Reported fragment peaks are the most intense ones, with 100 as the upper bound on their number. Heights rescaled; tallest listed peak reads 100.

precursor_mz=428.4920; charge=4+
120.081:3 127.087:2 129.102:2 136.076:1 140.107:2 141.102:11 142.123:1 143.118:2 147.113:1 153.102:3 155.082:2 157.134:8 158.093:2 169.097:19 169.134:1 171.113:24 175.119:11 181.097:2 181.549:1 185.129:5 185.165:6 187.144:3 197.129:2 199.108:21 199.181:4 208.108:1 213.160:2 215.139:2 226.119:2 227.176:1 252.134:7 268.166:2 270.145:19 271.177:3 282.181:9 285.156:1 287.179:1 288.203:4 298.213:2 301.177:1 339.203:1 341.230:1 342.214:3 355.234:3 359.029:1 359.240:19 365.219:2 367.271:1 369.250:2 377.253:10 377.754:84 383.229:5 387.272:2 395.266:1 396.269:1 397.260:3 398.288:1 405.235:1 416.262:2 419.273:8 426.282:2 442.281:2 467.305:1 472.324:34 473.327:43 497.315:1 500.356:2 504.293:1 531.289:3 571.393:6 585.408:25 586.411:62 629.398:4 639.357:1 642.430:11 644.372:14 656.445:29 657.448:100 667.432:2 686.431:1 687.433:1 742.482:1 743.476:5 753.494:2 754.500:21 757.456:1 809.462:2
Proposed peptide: ALRYPMAVGLNK[Propionyl]GHK - 0.30 / LALPESNRSNIEVLR - 0.10 / ALRYPMAVGLNKGHK[Propionyl] - 0.05 / anything else - 0.55
Observed mass: 1709.939 Da
Ions assigned (first sequence): 129.10 is y1-H2O | 136.08 is imm Y | 147.11 is y1 | 157.13 is a2 | 185.13 is b2 | 301.18 is b5 2+ | 341.23 is b3 | 405.24 is y7 2+ | 504.29 is b4 | 639.36 is y5 | 809.46 is y7

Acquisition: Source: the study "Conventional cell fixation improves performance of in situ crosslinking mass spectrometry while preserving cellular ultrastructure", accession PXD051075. The study's record names Escherichia coli and Homo sapiens. The study tests whether pre-fixing cells with 4% formaldehyde, optionally followed by Triton X-100 permeabilization, preserves cell structure and improves in situ protein labeling and crosslinking for crosslinking mass spectrometry. These runs are monovalent NHS-ester labeling experiments in A549 lung carcinoma cells, comparing live cells with formaldehyde-fixed and fixed plus permeabilized cells, to measure the percent of the proteome labeled. Sample conditions: strain: A549; material: cells; treatment: 4% formaldehyde fixation; dose: 1 mM labeling reagent; time: 30 min labeling; medium: Ham's F-12K with 10% FBS. The peptides come from proteins digested with trypsin. Spectra were acquired by HCD fragmentation; the instrument was Orbitrap Eclipse.